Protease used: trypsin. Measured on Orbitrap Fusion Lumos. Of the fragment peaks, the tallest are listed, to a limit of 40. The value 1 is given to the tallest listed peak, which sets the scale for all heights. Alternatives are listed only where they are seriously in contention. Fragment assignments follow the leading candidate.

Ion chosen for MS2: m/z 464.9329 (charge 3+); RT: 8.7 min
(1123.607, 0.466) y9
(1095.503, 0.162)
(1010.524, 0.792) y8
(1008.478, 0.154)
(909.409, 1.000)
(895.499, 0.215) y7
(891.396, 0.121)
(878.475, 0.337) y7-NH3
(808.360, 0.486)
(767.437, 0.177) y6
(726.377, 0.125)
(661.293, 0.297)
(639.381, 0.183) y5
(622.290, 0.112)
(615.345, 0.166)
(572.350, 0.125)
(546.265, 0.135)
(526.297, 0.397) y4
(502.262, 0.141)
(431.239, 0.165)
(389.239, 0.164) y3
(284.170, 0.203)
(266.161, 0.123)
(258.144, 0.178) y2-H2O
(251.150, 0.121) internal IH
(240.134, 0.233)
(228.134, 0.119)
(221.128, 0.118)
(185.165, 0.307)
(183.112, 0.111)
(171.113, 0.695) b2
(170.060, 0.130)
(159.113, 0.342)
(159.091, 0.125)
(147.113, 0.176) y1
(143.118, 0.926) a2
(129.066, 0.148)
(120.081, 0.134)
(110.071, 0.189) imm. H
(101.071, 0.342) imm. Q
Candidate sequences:
1. VAVLDQQIHLEK, probability 0.99
Intensity explained: 50% | Bond coverage: 9 of 11 | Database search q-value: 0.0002 | Measured neutral mass: 1391.777 Da